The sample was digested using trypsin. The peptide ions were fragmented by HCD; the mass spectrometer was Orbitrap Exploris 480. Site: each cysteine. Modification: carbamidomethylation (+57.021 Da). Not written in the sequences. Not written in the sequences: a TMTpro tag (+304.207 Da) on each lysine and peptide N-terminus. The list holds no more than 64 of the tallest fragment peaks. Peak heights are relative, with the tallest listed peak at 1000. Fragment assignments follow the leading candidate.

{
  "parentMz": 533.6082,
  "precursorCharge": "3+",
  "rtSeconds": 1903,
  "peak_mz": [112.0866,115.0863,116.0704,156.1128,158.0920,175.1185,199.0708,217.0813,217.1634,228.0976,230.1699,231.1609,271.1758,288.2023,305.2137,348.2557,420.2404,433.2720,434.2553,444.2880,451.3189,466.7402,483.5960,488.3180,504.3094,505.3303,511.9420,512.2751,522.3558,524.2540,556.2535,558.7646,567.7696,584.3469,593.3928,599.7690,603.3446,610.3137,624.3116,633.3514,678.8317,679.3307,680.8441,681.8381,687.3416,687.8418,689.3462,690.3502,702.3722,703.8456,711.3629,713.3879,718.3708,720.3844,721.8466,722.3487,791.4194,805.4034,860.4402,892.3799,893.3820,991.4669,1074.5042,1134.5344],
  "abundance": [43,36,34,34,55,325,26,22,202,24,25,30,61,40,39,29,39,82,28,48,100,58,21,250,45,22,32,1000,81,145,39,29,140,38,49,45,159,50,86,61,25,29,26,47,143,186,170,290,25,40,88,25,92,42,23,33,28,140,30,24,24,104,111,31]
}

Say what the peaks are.
175.1185,y(1) +R
288.2023,y(2) +L
488.3180,y(4) +SI
603.3446,y(5) +D
718.3708,y(6) +D
805.4034,y(7) +S
991.4669,y(9) +GE
231.1609,b(1)^2+ +R
556.2535,b(7)^2+
599.7690,b(8)^2+ +S
158.0920,y(1)-17
271.1758,y(2)-17
1074.5042,y(10)-64
1134.5344,b(8)-64
703.8456,b(10)-18^2+
512.2751,precursor-64^3+
112.0866,immonium R-17
305.2137,whole tag

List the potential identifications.
#1 RM(+15.99)GESDDSILR - confident
Looks chimeric with: QAESASEAAK/3 at m/z 533.96, with y(1) 451.3189, b(2) 504.3094, y(2) 522.3558, y(3) 593.3928, b(3) 633.3514, b(4) 720.3844, b(5) 791.4194